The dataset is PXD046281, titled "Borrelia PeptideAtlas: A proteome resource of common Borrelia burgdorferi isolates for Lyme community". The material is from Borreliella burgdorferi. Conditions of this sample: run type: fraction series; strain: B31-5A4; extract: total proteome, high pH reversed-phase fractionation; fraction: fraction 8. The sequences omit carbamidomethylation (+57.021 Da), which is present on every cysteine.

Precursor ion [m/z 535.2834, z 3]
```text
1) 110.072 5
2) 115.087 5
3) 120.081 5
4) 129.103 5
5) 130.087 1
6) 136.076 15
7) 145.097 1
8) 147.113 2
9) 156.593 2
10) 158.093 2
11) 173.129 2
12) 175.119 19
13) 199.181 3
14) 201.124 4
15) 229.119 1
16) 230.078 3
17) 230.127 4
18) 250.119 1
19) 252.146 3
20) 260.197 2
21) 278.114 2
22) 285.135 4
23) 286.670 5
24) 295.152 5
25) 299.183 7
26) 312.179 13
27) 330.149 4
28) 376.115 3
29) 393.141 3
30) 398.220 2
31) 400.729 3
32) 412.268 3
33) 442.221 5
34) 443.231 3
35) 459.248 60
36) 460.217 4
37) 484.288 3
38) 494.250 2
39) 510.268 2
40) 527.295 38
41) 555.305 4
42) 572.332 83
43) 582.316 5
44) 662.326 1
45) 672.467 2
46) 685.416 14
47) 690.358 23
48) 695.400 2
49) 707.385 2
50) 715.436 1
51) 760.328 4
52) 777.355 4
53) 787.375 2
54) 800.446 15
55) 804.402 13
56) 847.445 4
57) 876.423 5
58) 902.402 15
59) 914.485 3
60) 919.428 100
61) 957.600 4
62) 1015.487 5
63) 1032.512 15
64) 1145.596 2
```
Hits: {"[+42.0106]-VRLDYN[+0.9840]DIIFHR": 0.90}
Molecular formula: C73H110N20O21; Precursor mass error: +8.1 ppm; Share of listed intensity explained: 50%; Backbone bonds with an ion: 6 of 11; Measured neutral mass: 1602.828 Da
Ion assignments:
  110.07 imm(H)
  120.08 imm(F)
  136.08 imm(Y)
  156.59 y2++
  158.09 y1-NH3
  175.12 y1
  201.12 internal LD-CO
  229.12 internal LD
  230.13 y3++
  285.14 internal FH
  286.67 y4++
  295.15 y2-NH3
  312.18 y2
  398.22 internal IFH
  400.73 y6++
  442.22 y3-NH3
  443.23 y3-NH3 isotope
  459.25 y3
  460.22 b7++
  555.31 y4-NH3
  572.33 y4
  685.42 y5
  800.45 y6
  1032.51 b8
  1145.60 b9